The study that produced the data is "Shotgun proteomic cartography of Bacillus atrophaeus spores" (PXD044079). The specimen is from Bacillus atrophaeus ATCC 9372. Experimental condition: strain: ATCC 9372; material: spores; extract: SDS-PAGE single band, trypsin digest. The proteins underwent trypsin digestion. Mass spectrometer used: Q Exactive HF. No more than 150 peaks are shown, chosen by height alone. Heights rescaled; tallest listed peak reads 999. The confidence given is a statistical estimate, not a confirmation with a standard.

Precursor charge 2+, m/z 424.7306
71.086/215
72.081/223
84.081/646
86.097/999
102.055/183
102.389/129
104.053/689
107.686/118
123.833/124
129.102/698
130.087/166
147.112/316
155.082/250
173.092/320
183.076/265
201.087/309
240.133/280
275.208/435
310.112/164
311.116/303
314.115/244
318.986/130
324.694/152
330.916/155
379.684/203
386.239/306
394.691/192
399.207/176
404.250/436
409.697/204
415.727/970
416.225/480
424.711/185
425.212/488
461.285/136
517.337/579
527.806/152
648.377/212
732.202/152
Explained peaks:
147.112  y1 +K
275.208  y2 +K
404.250  y3 +E
517.337  y4 +L
648.377  y5 +M
324.694  y5 2+
201.087  b2 +EA
129.102  y1-H2O
130.087  y1-NH3
386.239  y3-H2O
183.076  b2-H2O
314.115  b3-H2O
102.055  a1
173.092  a2
415.727  precursor-H2O 2+
84.081  Imm-K-NH3
86.097  Imm-L/I
104.053  Imm-M
416.225  precursor-H2O 2+ M+1
Candidate peptides:
1) EAMLEKK | 99%
Error: -0.8 ppm
Matched intensity: 68%
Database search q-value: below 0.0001
Observed mass: 847.447 Da
Order taken from the database: E1-A2